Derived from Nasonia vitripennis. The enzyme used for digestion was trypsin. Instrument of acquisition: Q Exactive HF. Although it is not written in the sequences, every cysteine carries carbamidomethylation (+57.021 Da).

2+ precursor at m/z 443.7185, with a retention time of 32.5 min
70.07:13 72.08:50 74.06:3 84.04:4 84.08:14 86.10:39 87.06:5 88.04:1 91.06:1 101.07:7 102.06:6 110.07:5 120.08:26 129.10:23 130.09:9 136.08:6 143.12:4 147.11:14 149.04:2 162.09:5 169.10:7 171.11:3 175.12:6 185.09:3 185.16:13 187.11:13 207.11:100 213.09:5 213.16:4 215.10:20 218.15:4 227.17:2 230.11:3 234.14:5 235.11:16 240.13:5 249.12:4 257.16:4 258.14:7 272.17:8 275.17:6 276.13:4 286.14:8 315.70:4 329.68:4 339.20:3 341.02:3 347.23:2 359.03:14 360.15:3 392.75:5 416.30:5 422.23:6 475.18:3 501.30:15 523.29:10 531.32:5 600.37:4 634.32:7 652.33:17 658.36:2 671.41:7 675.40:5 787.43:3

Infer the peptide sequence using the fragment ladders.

For the precursor at m/z 443.7185 in charge state 2+, the neutral mass is 885.422 Da.

Series: y; read from: C-terminus; start: water plus a proton (19.018):
y1 147.11: +128.09 = K
y2 275.17: +128.06 = Q
y3 422.23: +147.06 = F
y4 523.29: +101.06 = T
y5 652.33: +129.04 = E
Spacing between the final y ion and MH+: 234.10 = tentatively A + Y, or F + S, or H + P, order unknown

These singly charged ions give only part of the sequence: [234.10]ETFQK.

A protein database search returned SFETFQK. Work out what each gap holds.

Gap 234.10 -> SF (234.100)
The peptide's calculated mass is 885.423 Da.

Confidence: 0.99
Identified fragments: 207.11 (a(2)), 120.08 (imm(F)), 129.10 (y(1)-H2O), 652.33 (y(5)), 235.11 (b(2)), 84.08 (imm(K-NH3)), 147.11 (y(1)), 523.29 (y(4)), 130.09 (y(1)-NH3), 258.14 (y(2)-NH3), 101.07 (imm(Q)), 634.32 (y(5)-H2O), 275.17 (y(2)), 102.06 (imm(E)), 422.23 (y(3)), 84.04 (imm(E-H2O)), 257.16 (y(2)-H2O), 74.06 (imm(T))
Likely interfering peptide: VDAVGPLSK [z=2] - 215.10 (b(2)), 234.14 (y(2)), 286.14 (b(3)), 347.23 (y(3)), 501.30 (y(5)), 600.37 (y(6)), 671.41 (y(7))